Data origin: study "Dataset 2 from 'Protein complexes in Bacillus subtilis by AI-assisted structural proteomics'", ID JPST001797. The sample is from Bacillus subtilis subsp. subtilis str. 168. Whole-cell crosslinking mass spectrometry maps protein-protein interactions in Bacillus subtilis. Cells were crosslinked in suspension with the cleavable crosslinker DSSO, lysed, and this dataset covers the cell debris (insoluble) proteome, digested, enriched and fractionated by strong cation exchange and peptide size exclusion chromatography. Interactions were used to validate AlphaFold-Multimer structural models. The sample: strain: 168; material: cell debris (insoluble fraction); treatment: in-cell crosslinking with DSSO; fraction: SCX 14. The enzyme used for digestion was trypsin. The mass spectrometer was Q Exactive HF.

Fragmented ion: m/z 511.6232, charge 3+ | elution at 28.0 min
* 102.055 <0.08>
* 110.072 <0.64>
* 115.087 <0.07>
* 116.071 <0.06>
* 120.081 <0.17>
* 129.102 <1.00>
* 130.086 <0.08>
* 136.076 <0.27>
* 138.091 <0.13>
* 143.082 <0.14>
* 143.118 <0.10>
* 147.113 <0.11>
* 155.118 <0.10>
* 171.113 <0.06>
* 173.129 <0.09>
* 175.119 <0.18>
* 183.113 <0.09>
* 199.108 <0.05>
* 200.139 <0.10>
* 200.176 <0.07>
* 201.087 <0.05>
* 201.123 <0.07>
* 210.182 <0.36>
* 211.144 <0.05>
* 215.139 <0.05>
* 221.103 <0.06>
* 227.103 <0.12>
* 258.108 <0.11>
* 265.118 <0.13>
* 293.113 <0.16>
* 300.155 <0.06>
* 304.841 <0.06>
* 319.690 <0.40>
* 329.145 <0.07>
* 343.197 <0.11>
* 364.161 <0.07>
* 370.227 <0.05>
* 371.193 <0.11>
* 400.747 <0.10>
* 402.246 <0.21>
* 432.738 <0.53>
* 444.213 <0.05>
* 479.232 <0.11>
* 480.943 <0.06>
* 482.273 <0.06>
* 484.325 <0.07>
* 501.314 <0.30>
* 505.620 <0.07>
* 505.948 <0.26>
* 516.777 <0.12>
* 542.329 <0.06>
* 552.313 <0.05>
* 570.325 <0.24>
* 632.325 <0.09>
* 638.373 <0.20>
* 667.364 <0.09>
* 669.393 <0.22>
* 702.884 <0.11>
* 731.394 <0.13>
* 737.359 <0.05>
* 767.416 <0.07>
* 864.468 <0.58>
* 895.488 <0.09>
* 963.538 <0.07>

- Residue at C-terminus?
  R (arginine).

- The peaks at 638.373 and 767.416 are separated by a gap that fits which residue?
  It works out to 129.043, which fits glutamate (E) (residue mass 129.043).

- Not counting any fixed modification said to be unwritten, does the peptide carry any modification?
  No reportable modification.

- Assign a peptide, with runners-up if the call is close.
    KAAEGIVPEHVLNR - 0.99

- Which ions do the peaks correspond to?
  H immonium at 110.072 | y7 at 864.468 | y7(2+) at 432.738 | y5(2+) at 319.690 | y4 at 501.314 | prec-NH3(3+) at 505.948 | b6 at 570.325 | b7 at 669.393 | y3 at 402.246 | y5 at 638.373 | y1 at 175.119 | internal AA at 143.082 | b10(2+) at 516.777 | internal PE at 227.103 | internal AEGI at 371.193 | internal AEG at 258.108 | y13(2+) at 702.884 | internal GI-CO at 143.118 | b2 at 200.139 | b2-NH3 at 183.113 | b9 at 895.488 | y12(2+) at 667.364 | E immonium at 102.055 | y6 at 767.416 | prec-H2O(3+) at 505.620 | internal AA-CO at 115.087 | y8 at 963.538 | internal PEH at 364.161 | internal AAEG at 329.145 | y8(2+) at 482.273 | internal GI at 171.113 | internal EGI at 300.155 | a6 at 542.329 | internal AE at 201.087 | internal PE-CO at 199.108 | b6-H2O at 552.313

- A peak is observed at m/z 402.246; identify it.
  The peak at m/z 402.246 is assigned to y3, which represents the last 3 residues (LNR), charge 1+.